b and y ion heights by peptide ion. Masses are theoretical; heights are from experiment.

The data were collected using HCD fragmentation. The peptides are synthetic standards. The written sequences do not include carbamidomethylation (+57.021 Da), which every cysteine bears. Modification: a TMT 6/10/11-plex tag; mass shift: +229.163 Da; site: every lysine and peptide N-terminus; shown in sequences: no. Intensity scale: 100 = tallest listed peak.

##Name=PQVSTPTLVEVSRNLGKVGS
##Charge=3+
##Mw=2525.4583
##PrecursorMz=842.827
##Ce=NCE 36
1053.614	29% <b8>
1036.599	29% <y18++>
987.065	57% <y17++>
943.549	29% <y16++>
940.530	43% <b7>
903.546	43% <y7>
893.025	43% <y15++>
812.467	29% <b13++>
789.503	43% <y6>
742.430	100% <b5>
676.419	43% <y5>
641.382	57% <b4>
623.377	86% <y10++>
619.398	14% <y4>
554.350	71% <b3>
455.282	86% <b2>

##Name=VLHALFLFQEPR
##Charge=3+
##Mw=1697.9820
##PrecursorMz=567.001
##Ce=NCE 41
1120.615	3% <y9>
1049.578	7% <y8>
936.494	20% <y7>
910.571	1% <b6>
789.425	17% <y6>
763.503	4% <b5>
676.341	20% <y5>
650.419	14% <b4>
579.382	20% <b3>
529.273	8% <y4>
455.789	3% <b6++>
442.323	72% <b2>
401.214	2% <y3>
382.255	13% <b5++>
329.239	19% <b1>
325.713	48% <b4++>
290.194	100% <b3++>
272.172	37% <y2>
175.119	7% <y1>

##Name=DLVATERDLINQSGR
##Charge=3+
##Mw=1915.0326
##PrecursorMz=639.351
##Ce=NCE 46
1129.605	1% <b8>
1058.570	1% <y9>
902.469	19% <y8>
871.468	3% <b14++>
858.477	8% <b6>
799.441	3% <b12++>
787.442	39% <y7>
786.429	14% <y14++>
735.412	11% <b11++>
729.887	2% <y13++>
729.434	16% <b5>
680.352	3% <y12++>
678.390	8% <b10++>
674.358	27% <y6>
644.834	2% <y11++>
628.387	52% <b4>
621.848	18% <b9++>
594.310	2% <y10++>
565.306	65% <b8++>
561.274	42% <y5>
557.350	84% <b3>
529.789	11% <y9++>
507.793	8% <b7++>
458.281	100% <b2>
447.231	14% <y4>
345.197	99% <b1>
319.172	19% <y3>
232.140	15% <y2>
175.119	54% <y1>

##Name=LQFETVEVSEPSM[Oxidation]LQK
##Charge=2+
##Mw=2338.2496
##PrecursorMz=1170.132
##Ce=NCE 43
1391.726	4% <b10>
1262.683	6% <b9>
1175.651	15% <b8>
1077.581	10% <y7>
1076.583	51% <b7>
948.539	11% <y6>
947.540	31% <b6>
848.472	56% <b5>
747.424	69% <b4>
618.381	37% <b3>
617.418	18% <y3>
504.334	35% <y2>
471.313	100% <b2>
376.276	61% <y1>
343.254	85% <b1>

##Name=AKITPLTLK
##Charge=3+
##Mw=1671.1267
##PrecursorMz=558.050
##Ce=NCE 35
1296.865	2% <b8>
1183.781	3% <b7>
1082.734	3% <b6>
1014.676	5% <y7>
901.592	17% <y6>
872.597	13% <b4>
800.544	71% <y5>
771.549	6% <b3>
703.492	12% <y4>
686.471	8% <y8++>
658.465	7% <b2>
648.936	6% <b8++>
592.394	20% <b7++>
590.407	39% <y3>
541.871	25% <b6++>
489.360	18% <y2>
485.328	2% <b5++>
451.300	2% <y6++>
436.802	100% <b4++>
400.776	5% <y5++>
386.278	33% <b3++>
376.276	26% <y1>
329.736	18% <b2++>
301.207	5% <b1>

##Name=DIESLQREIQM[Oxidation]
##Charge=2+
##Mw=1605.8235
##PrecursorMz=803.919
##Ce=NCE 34
1262.641	4% <y10>
1020.514	4% <y8>
915.498	22% <b6>
787.440	39% <b5>
721.396	78% <b10++>
674.356	35% <b4>
657.367	43% <b9++>
600.825	39% <b8++>
587.324	57% <b3>
536.303	26% <b7++>
458.281	26% <b2>
345.197	100% <b1>
294.112	9% <y2>
166.053	13% <y1>

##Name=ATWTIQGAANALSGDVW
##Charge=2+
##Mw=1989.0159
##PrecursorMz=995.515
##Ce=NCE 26
1514.816	7% <b13>
1427.784	36% <b12>
1314.700	43% <b11>
1243.663	29% <b10>
1129.620	79% <b9>
1058.583	86% <b8>
987.546	29% <b7>
930.525	100% <b6>
802.466	100% <b5>
689.382	43% <b4>
676.330	21% <y6>
588.334	29% <b3>
563.246	43% <y5>
476.214	14% <y4>
402.255	14% <b2>
304.166	50% <y2>
301.207	14% <b1>
205.097	36% <y1>

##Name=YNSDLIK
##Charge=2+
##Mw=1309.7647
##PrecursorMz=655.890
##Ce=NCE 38
935.504	29% <b6>
918.546	26% <y6>
822.419	42% <b5>
804.503	14% <y5>
717.471	14% <y4>
709.335	100% <b4>
602.444	66% <y3>
594.308	11% <b3>
507.276	21% <b2>
489.360	34% <y2>
393.234	39% <b1>
376.276	97% <y1>

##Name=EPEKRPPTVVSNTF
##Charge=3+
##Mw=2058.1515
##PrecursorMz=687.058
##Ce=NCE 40
961.499	3% <y9>
897.020	19% <b12++>
850.980	3% <y13++>
839.998	13% <b11++>
796.482	12% <b10++>
746.948	21% <b9++>
737.933	5% <y11++>
697.414	13% <b8++>
646.890	6% <b7++>
585.308	18% <b3>
549.837	17% <b5++>
471.787	7% <b4++>
359.213	100% <b1>
267.134	53% <y2>
166.086	91% <y1>

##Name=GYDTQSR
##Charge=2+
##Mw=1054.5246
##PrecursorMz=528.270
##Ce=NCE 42
794.388	19% <b5>
666.330	23% <b4>
565.282	100% <b3>
491.257	94% <y4>
450.255	21% <b2>
390.210	8% <y3>
287.192	13% <b1>
262.151	8% <y2>
175.119	68% <y1>

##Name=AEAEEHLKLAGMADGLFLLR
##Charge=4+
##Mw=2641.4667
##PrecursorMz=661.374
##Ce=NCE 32
1276.708	7% <y12>
1163.624	15% <y11>
1092.587	33% <y10>
904.525	22% <y8>
874.029	33% <y14++>
833.488	30% <y7>
817.487	52% <y13++>
804.461	11% <b11++>
775.951	11% <b10++>
759.372	41% <b5>
748.070	7% <b17+++>
718.461	41% <y6>
699.047	15% <b16+++>
683.890	11% <b8++>
671.722	7% <y16+++>
642.345	30% <b14+++>
630.330	37% <b4>
628.708	11% <y15+++>
604.003	15% <b13+++>
580.324	37% <b12+++>
548.355	30% <y4>
536.643	59% <b11+++>
517.636	85% <b10+++>
505.261	22% <b7++>
493.957	100% <b9+++>
456.263	81% <b8+++>
448.719	74% <b6++>
401.287	11% <y3>
288.203	7% <y2>
175.119	15% <y1>

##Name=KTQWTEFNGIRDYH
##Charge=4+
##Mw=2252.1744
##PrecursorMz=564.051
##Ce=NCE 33
1251.575	2% <y10>
1150.528	1% <y9>
1021.485	4% <y8>
874.417	10% <y7>
775.922	4% <b9++>
760.374	12% <y6>
747.411	4% <b8++>
719.331	2% <y11++>
703.352	5% <y5>
700.042	29% <b13+++>
690.390	11% <b7++>
645.688	100% <b12+++>
616.856	46% <b6++>
607.346	7% <b11+++>
590.268	3% <y4>
552.334	19% <b5++>
511.246	3% <y8++>
501.810	15% <b4++>
437.712	3% <y7++>
434.167	1% <y3>
408.771	25% <b3++>
380.690	10% <y6++>
344.742	5% <b2++>
319.140	31% <y2>
294.218	5% <b1++>
156.077	70% <y1>

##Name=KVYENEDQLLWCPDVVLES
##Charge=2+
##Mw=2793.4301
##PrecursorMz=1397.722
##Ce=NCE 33
1877.021	3% <b11>
1690.942	14% <b10>
1577.858	12% <b9>
1464.773	10% <b8>
1336.715	17% <b7>
1224.138	3% <b16++>
1221.688	4% <b6>
1174.604	5% <b15++>
1125.069	11% <b14++>
1092.645	4% <b5>
1019.029	22% <b12++>
978.602	7% <b4>
939.014	20% <b11++>
918.424	4% <y8>
849.560	6% <b3>
845.974	100% <b10++>
789.432	97% <b9++>
758.393	13% <y7>
686.497	8% <b2>
587.428	10% <b1>
447.245	1% <y4>
348.177	1% <y3>
235.092	1% <y2>

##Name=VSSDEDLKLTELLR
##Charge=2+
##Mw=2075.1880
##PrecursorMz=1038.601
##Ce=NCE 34
1747.964	13% <y13>
1458.873	19% <y10>
1332.741	8% <b8>
1329.830	11% <y9>
1214.803	70% <y8>
1101.719	13% <y7>
975.483	16% <b7>
951.545	40% <b13++>
895.003	40% <b12++>
874.486	11% <y13++>
862.399	100% <b6>
838.461	24% <b11++>
830.970	8% <y12++>
773.940	10% <b10++>
747.372	23% <b5>
744.461	17% <y6>
729.940	88% <y10++>
723.416	16% <b9++>
666.874	10% <b8++>
665.419	16% <y9++>
631.377	19% <y5>
618.330	85% <b4>
607.905	83% <y8++>
530.330	12% <y4>
503.303	16% <b3>
416.271	32% <b2>
401.287	48% <y3>
329.239	81% <b1>
288.203	8% <y2>
175.119	83% <y1>